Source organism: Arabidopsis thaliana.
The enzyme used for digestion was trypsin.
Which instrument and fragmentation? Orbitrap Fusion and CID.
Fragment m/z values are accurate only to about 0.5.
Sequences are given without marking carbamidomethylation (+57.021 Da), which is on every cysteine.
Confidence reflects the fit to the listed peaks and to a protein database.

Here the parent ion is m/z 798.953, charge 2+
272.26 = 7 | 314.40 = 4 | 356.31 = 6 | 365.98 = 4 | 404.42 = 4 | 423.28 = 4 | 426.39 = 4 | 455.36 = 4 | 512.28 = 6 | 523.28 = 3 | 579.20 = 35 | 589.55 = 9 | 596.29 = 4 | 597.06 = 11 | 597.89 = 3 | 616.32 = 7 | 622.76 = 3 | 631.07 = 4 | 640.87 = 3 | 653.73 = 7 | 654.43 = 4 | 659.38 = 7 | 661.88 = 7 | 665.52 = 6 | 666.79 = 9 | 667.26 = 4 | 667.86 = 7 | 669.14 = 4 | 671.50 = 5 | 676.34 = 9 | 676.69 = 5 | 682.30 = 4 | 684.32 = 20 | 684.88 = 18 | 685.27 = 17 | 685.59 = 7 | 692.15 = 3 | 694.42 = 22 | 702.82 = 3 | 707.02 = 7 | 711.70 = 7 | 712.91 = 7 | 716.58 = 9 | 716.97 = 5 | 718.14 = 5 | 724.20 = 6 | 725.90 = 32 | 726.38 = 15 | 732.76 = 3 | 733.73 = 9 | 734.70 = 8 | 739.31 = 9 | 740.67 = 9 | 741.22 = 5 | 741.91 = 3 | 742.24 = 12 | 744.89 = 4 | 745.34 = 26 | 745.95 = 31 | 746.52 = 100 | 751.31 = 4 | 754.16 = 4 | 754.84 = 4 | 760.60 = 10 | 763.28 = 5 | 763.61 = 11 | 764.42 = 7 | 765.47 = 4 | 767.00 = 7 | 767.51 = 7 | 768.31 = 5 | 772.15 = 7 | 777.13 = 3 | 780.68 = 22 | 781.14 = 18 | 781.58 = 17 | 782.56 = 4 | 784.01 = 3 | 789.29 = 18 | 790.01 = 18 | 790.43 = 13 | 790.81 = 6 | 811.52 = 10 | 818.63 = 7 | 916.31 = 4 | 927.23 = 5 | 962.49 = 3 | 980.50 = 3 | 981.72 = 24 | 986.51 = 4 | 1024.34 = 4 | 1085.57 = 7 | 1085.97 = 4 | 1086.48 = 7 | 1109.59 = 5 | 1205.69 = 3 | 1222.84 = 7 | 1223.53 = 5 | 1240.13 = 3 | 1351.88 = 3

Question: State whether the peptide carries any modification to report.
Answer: Modifications to report: none.

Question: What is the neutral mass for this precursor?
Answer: The neutral mass is 1595.891 Da, from (m/z − 1.00728) × 2.

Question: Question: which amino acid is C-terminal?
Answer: K (lysine).

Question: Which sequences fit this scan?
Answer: KTEEKGITVVHEVK
P(correct): 99%

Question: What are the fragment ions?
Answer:
- y4, 512.28
- b5, 616.32
- b12^2+, 676.34
- y12^2+, 684.32
- b13^2+ or y13-H2O^2+, 725.90
- parent-H2O^2+, 790.01
- y7, 811.52
- y9, 981.72
- b9, 986.51
- b10, 1085.57
- y10, 1109.59
- b11-NH3, 1205.69

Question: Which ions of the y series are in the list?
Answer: y4, y7, y9, y10 and y12.

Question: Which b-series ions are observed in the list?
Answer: b5, b9, b10 and b12.